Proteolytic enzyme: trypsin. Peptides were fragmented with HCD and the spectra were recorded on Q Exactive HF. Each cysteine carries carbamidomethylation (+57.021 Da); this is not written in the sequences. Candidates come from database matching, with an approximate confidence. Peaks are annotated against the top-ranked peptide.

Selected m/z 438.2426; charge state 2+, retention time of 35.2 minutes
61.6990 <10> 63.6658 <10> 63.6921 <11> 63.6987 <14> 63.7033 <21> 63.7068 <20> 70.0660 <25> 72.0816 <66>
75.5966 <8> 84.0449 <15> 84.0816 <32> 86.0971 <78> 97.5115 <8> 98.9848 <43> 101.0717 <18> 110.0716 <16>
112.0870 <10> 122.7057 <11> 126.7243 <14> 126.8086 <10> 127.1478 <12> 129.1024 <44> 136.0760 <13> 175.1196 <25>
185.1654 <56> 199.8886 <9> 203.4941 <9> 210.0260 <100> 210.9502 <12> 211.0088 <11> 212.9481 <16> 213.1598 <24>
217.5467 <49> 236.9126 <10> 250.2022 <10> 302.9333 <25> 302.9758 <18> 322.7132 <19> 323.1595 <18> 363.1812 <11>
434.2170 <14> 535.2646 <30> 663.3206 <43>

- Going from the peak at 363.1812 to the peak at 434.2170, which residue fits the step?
  Delta = 71.0358; match: alanine (A) (residue mass 71.0371).

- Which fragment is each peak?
  175.1196,y1
363.1812,y3
434.2170,y4
535.2646,y5
663.3206,y6
213.1598,b2
323.1595,y6-H2O^2
185.1654,a2
72.0816,imm(V)
84.0449,imm(Q-NH3)
86.0971,imm(L/I)
101.0717,imm(Q)
112.0870,imm(R-NH3)

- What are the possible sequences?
  #1 VLQTAGMR (confidence 99%)

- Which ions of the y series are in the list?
  y1, y3, y4, y5 and y6.

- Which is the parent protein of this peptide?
  FERM, ARHGEF and pleckstrin domain-containing protein 2 (FARP2, O94887), residues 10 to 17.

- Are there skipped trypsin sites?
  No missed sites.